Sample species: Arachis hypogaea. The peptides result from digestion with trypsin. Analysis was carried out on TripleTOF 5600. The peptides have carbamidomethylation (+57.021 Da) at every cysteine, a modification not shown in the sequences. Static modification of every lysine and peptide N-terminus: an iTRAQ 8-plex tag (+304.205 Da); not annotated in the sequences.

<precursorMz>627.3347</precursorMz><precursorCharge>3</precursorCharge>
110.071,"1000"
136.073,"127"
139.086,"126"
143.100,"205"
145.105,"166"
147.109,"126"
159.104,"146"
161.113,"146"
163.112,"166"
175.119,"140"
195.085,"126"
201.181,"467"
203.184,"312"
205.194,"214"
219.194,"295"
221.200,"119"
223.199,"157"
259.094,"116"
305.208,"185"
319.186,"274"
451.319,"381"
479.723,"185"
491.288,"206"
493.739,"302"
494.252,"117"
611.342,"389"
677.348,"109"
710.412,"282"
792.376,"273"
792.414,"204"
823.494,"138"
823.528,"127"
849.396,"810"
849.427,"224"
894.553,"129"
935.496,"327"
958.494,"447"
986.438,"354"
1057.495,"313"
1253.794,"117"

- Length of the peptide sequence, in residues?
  A total of 11 residues.

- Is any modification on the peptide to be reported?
  None to report.

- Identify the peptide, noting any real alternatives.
  WGEDGHAIVCK
Estimated confidence: high

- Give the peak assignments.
  110.071: imm H, 195.085: int(GH), 305.208: intact tag, 451.319: y1, 491.288: b1, 493.739: b6²⁺, 611.342: y2, 677.348: b3, 710.412: y3, 792.376: b4, 823.494: y4, 849.396: b5, 1057.495: b7

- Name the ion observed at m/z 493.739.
  The peak at m/z 493.739 is the ion b6²⁺, which here means the first 6 residues (WGEDGH), charge 2+.

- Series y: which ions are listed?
  y1, y2, y3 and y4.

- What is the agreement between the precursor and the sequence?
  The calculated m/z is 627.3363, so the error is -2.6 ppm.